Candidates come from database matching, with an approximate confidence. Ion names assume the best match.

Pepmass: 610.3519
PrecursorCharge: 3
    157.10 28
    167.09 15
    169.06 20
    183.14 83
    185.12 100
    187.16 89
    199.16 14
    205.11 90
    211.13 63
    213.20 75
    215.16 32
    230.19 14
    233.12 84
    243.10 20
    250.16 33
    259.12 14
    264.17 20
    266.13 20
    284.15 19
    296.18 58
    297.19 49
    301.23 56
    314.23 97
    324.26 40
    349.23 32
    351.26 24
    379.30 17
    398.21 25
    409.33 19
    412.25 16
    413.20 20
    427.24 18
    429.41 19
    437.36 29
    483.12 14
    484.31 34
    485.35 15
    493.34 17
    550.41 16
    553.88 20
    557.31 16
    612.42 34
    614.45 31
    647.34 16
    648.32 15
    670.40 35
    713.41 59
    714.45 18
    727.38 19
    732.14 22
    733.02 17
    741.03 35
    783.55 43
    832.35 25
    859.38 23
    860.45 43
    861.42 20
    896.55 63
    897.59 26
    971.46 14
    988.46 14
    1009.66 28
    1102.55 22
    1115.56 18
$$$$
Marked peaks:
167.09 → y1-H2O
185.12 → y1
250.16 → b2
349.23 → b3
412.25 → b8-H2O²⁺
413.20 → y3
429.41 → b4-NH3
484.31 → y4
612.42 → y5
614.45 → b6
713.41 → y6
714.45 → y6 M+1
727.38 → b7
741.03 → y13²⁺
860.45 → y7
861.42 → y7 M+1
971.46 → y8-NH3
988.46 → y8
1102.55 → y9
Call: LK(+8)VPPAINQFTQALDR(+10)
Confidence: almost certain
Share of listed intensity explained: 27%
Protein match: Large ribosomal subunit protein eL8 (RPL7A, P62424)
Residues: 74-89
Protein's organism: Homo sapiens
Observed mass: 1828.034 Da

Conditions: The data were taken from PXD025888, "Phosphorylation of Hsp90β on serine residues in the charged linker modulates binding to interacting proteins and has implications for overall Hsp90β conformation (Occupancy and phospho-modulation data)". Sample species: Homo sapiens. Instrument: Orbitrap Fusion. Expect fragment mass errors of up to 0.5 m/z.